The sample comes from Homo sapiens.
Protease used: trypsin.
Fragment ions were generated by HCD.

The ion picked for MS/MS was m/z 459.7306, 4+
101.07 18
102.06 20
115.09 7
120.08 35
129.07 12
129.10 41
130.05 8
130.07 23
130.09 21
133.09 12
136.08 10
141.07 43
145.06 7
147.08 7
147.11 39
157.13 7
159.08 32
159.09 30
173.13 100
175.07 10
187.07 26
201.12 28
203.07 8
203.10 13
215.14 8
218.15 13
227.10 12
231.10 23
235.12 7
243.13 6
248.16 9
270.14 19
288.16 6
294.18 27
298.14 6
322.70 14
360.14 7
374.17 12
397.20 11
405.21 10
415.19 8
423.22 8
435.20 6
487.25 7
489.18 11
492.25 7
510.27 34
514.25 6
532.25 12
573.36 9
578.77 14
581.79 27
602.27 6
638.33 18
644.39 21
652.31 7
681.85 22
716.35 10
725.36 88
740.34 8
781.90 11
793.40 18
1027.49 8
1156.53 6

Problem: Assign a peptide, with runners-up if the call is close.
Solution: ADSLSSLVTRHMDEFK [99%]

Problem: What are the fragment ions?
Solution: 102.06 immonium E, 120.08 immonium F, 129.10 y1-H2O+, 130.09 y1-NH3+, 147.11 y1+, 159.08 a2+, 187.07 b2+, 270.14 int(SLS-H2O), 288.16 int(SLS), 294.18 y2+, 405.21 y3-H2O+, 423.22 y3+, 532.25 y8++, 581.79 y9++, 638.33 y10++, 681.85 y11++, 716.35 y12-H2O++, 725.36 y12++, 781.90 y13++
Further peaks fit a co-eluting peptide: TEEELQAILEAK (3+, m/z 458.58): 218.15 y2+, 231.10 b2+, 360.14 b3+, 489.18 b4+, 573.36 y5+, 602.27 b5+